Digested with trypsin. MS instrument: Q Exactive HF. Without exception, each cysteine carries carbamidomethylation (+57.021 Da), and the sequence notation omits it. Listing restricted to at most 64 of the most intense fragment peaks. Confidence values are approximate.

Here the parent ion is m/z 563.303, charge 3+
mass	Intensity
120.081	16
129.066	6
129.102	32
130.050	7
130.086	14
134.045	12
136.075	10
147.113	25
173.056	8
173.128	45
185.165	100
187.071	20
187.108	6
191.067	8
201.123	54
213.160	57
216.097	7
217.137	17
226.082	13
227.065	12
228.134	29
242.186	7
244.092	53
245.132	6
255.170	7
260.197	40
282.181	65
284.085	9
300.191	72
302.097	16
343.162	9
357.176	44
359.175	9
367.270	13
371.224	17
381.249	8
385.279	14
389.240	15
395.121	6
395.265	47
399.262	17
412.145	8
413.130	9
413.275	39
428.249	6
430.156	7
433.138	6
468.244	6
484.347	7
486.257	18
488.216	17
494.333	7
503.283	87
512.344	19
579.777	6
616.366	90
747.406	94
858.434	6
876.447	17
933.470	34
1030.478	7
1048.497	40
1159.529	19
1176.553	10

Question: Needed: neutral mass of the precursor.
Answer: 1686.887 Da, obtained as 3 × (m/z − 1.00728).

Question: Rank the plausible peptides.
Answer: IVSLVQN[+0.9840]GEMINELK, very high

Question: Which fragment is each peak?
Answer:
* 147.11 = y1
* 260.20 = y2
* 389.24 = y3
* 503.28 = y4
* 616.37 = y5
* 747.41 = y6
* 876.45 = y7
* 933.47 = y8
* 1048.50 = y9
* 1176.55 = y10
* 213.16 = b2
* 300.19 = b3
* 413.28 = b4
* 512.34 = b5
* 129.10 = y1-H2O
* 130.09 = y1-NH3
* 242.19 = y2-H2O
* 371.22 = y3-H2O
* 486.26 = y4-NH3
* 858.43 = y7-H2O
* 1030.48 = y9-H2O
* 1159.53 = y10-NH3
* 579.78 = y10-H2O²⁺
* 282.18 = b3-H2O
* 395.27 = b4-H2O
* 494.33 = b5-H2O
* 185.17 = a2
* 385.28 = a4
* 484.35 = a5
* 173.06 = internal N[+0.9840]G
* 173.13 = internal SL-CO
* 187.07 = internal GE
* 187.11 = internal VS
* 201.12 = internal SL
* 216.10 = internal QN[+0.9840]-CO
* 217.14 = internal MI-CO
* 228.13 = internal VQ
* 244.09 = internal QN[+0.9840]
* 245.13 = internal MI
* 284.09 = internal N[+0.9840]GE-H2O
* 302.10 = internal N[+0.9840]GE
* 343.16 = internal VQN[+0.9840]
* 357.18 = internal INE
* 359.18 = internal MIN
* 399.26 = internal VSLV
* 428.25 = internal SLVQ
* 430.16 = internal QN[+0.9840]GE
* 433.14 = internal N[+0.9840]GEM
* 488.22 = internal EMIN

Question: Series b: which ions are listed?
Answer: b2, b3, b4 and b5.